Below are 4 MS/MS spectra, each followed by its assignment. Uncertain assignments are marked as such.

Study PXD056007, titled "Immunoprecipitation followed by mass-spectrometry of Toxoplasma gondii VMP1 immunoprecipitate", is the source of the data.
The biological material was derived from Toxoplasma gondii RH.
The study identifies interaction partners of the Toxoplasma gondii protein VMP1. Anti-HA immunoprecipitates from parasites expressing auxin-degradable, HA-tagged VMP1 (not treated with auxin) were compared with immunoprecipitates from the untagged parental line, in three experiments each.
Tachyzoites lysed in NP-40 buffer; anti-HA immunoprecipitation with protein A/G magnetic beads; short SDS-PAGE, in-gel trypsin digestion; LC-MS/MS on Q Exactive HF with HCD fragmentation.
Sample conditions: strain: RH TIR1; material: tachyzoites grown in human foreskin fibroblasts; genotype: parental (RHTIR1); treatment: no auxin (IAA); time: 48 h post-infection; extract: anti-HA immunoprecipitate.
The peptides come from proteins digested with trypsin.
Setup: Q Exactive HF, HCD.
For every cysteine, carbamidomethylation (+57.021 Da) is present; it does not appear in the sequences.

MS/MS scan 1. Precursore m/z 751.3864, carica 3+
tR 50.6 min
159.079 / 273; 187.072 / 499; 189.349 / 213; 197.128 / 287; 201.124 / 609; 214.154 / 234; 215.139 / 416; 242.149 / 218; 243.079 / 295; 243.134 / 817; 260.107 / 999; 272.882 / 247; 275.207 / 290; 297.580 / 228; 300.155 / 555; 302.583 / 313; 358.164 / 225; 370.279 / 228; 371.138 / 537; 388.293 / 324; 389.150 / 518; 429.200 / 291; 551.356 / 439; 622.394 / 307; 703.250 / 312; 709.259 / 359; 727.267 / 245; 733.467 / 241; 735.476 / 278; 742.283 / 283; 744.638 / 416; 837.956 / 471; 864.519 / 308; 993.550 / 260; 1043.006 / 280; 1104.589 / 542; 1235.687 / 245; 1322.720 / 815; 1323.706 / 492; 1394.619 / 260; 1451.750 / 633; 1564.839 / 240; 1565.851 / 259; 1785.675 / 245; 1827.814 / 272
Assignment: ADLEMQIESLT[Formyl]EELAYLKK 80% or ADLEMQIES[Formyl]LTEELAYLKK 5%
The doubt is over which residue is modified.
Peaks accounted for, taking the likeliest candidate: {"159.08": "a2", "187.07": "b2", "201.12": "internal-SL", "214.15": "internal-QI-CO", "215.14": "internal-LE-CO", "242.15": "internal-QI", "243.13": "internal-LE", "260.11": "internal-MQ", "275.21": "y2", "300.16": "b3", "358.16": "internal-DLE", "370.28": "y3-H2O", "371.14": "internal-EMQ-H2O", "388.29": "y3", "389.15": "internal-EMQ", "429.20": "b4", "551.36": "y4", "622.39": "y5", "735.48": "y6", "837.96": "y14-H2O++", "864.52": "y7", "993.55": "y8", "1104.59": "y9-H2O", "1235.69": "y10", "1322.72": "y11", "1451.75": "y12", "1564.84": "y13", "1565.85": "y13 M+1"}

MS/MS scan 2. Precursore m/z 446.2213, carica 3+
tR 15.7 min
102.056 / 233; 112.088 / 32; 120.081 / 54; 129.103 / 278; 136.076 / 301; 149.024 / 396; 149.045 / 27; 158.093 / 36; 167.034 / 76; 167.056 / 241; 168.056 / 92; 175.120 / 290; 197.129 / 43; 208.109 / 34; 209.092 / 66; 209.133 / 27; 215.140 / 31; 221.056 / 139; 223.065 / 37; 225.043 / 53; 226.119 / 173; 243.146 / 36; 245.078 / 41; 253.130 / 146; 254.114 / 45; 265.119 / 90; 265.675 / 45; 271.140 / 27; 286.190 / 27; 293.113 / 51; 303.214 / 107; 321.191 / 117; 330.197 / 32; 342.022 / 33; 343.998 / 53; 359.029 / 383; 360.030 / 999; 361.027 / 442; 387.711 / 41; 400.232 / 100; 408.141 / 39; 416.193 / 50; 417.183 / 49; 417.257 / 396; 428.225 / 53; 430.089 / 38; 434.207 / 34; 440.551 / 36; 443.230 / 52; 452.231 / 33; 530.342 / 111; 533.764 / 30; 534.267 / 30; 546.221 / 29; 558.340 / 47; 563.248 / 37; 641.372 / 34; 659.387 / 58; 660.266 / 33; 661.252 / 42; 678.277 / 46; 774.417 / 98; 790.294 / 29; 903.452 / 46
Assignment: [Formyl]-NKYEDEINKR 90%
Peaks accounted for: {"102.06": "imm E", "112.09": "imm R-NH3", "136.08": "b2++", "158.09": "y1-NH3", "175.12": "y1", "209.09": "b3-NH3++", "209.13": "y3++", "243.15": "a2", "253.13": "b2-H2O", "254.11": "b2-NH3", "265.68": "y4++", "271.14": "b2", "286.19": "y2-NH3", "303.21": "y2", "321.19": "y5-H2O++", "330.20": "y5++", "387.71": "y6++", "400.23": "y3-NH3", "408.14": "internal-YED", "416.19": "b3-H2O", "417.18": "b3-NH3", "417.26": "y3", "434.21": "b3", "440.55": "p-NH3+++", "443.23": "y7-H2O++", "452.23": "y7++", "530.34": "y4", "533.76": "y8++", "534.27": "y8++ M+1", "546.22": "b4-NH3", "563.25": "b4", "641.37": "y5-H2O", "659.39": "y5", "660.27": "b5-H2O", "661.25": "b5-NH3", "678.28": "b5", "774.42": "y6", "790.29": "b6-NH3", "903.45": "y7"}

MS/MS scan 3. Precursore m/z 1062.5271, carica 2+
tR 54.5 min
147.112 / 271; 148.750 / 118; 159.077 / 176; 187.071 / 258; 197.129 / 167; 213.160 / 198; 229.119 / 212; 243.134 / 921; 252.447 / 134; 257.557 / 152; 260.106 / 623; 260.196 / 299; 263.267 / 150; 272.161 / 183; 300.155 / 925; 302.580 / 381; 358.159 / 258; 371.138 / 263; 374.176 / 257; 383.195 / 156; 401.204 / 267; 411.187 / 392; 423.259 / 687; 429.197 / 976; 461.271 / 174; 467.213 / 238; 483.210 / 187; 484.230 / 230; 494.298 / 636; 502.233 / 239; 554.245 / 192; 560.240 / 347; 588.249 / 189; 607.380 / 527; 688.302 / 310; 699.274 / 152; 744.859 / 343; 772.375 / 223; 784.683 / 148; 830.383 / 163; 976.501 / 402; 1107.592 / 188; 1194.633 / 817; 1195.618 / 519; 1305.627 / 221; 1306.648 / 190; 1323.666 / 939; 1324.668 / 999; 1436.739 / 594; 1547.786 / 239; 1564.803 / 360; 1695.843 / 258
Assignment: ADLEMQIESLT[Formyl]EELAYLK 80% or something unlisted 20%
Peaks accounted for: {"147.11": "y1", "159.08": "a2", "187.07": "b2", "229.12": "internal-DL", "243.13": "internal-LE", "260.11": "internal-MQ", "260.20": "y2", "272.16": "a3", "300.16": "b3", "358.16": "internal-DLE", "374.18": "internal-LEM", "401.20": "a4", "411.19": "b4-H2O", "423.26": "y3", "429.20": "b4", "461.27": "internal-LAYL", "494.30": "y4", "502.23": "internal-LEMQ", "560.24": "b5", "607.38": "y5", "688.30": "b6", "976.50": "y8-H2O", "1107.59": "y9", "1194.63": "y10", "1306.65": "y11-NH3", "1323.67": "y11", "1324.67": "y11 M+1", "1436.74": "y12", "1547.79": "y13-NH3", "1564.80": "y13", "1695.84": "y14"}

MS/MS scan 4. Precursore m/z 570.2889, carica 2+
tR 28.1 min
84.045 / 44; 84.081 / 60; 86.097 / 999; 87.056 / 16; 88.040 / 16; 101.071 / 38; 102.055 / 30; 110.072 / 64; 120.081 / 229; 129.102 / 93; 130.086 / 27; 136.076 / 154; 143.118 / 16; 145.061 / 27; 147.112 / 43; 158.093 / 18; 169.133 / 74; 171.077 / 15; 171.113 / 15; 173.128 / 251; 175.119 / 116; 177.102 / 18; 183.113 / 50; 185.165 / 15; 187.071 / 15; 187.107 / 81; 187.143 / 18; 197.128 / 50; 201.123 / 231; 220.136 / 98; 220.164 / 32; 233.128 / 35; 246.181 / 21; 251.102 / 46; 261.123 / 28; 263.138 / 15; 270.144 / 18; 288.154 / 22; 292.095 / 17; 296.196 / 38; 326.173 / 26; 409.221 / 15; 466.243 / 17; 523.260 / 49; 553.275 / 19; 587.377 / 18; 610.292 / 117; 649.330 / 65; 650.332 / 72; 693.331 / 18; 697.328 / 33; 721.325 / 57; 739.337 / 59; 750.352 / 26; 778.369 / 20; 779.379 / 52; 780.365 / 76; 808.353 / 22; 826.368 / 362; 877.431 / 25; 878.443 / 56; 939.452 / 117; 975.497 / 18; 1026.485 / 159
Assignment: ISIST[Formyl]SGGSFR 85% or something unlisted 15%
Peaks accounted for: {"86.10": "imm L/I", "120.08": "imm F", "145.06": "internal-SG", "158.09": "y1-NH3", "173.13": "a2", "175.12": "y1", "183.11": "b2-H2O", "201.12": "b2", "270.14": "internal-SIS-H2O", "288.15": "internal-SIS", "296.20": "b3-H2O", "409.22": "y3", "466.24": "y4", "523.26": "y5", "610.29": "y6", "721.33": "y7-H2O", "739.34": "y7", "808.35": "y8-H2O", "826.37": "y8", "939.45": "y9", "1026.49": "y10"}